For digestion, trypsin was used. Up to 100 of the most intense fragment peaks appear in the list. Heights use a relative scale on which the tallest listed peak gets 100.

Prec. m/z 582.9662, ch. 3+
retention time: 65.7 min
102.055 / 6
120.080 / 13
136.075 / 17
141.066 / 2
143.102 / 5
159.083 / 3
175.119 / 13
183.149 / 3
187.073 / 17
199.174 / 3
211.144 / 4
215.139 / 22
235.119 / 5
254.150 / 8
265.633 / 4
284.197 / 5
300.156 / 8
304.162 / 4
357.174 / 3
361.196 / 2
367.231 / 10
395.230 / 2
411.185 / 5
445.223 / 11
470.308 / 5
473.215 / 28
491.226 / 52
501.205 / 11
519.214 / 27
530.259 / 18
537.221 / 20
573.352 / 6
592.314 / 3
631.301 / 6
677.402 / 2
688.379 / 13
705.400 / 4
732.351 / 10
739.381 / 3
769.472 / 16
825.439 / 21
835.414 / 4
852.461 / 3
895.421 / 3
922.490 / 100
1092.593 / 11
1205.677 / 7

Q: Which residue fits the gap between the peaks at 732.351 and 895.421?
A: The gap amounts to 163.070; the matching residue is tyrosine (Y) at residue mass 163.063.

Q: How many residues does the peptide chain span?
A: 14 amino acid residues.

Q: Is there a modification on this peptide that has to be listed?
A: The answer is no.

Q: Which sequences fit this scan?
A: IPLAYFFYTTPEER
Match probability: 90%
Next best: none close

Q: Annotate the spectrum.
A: y1 175.119, y2 304.162, y4 530.259, y4++ 265.633, y5 631.301, y6 732.351, y7 895.421, b2 211.144, b6 705.400, b7 852.461, a2 183.149, a6 677.402, imm(E) 102.055, imm(F) 120.080, imm(Y) 136.075
Probable second peptide in the scan: ELGELLGIPHDLVWR (3+), giving b3 300.156, y2 361.196, y4 573.352, y5 688.379, y6 825.439, y7 922.490, y9 1092.593, y10 1205.677